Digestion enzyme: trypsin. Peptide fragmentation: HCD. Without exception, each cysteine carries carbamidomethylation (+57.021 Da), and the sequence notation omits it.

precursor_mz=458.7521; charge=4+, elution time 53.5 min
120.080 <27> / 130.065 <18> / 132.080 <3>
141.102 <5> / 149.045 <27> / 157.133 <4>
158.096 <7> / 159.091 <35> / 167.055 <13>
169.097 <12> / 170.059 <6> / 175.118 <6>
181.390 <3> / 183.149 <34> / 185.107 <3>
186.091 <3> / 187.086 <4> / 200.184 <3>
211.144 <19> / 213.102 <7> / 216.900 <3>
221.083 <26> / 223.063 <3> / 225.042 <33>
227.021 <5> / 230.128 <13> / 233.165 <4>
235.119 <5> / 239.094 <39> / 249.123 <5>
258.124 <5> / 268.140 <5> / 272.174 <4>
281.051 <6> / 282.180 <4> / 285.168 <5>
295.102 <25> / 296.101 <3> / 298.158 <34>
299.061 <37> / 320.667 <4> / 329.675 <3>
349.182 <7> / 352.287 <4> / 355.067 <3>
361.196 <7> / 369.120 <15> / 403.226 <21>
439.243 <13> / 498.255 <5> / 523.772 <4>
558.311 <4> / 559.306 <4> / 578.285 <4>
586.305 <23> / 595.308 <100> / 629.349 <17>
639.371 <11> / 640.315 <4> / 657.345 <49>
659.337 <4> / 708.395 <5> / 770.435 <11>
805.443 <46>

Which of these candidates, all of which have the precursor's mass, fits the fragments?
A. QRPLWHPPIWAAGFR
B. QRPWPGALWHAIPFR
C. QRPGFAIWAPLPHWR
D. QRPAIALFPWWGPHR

Chosen: C (QRPGFAIWAPLPHWR). Matched b and y ions: 2 for A, 2 for B, 13 for C and 2 for D.

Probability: 0.99
Peak assignments: 175.118 = y(1)+ +R | 361.196 = y(2)+ +W | 498.255 = y(3)+ +H | 595.308 = y(4)+ +P | 298.158 = y(4)++ | 708.395 = y(5)+ +L | 805.443 = y(6)+ +P | 403.226 = y(6)++ | 285.168 = b(2)+ +QR | 439.243 = b(4)+ +PG | 586.305 = b(5)+ +F | 657.345 = b(6)+ +A | 770.435 = b(7)+ +I | 578.285 = y(4)-NH3+ | 268.140 = b(2)-NH3+ | 640.315 = b(6)-NH3+ | 558.311 = a(5)+ | 629.349 = a(6)+ | 141.102 = internal-AP-CO | 169.097 = internal-AP | 183.149 = internal-PL-CO | 211.144 = internal-PL | 230.128 = internal-WA-CO | 235.119 = internal-PH | 258.124 = internal-WA | 282.180 = internal-APL | 120.080 = imm. F | 159.091 = imm. W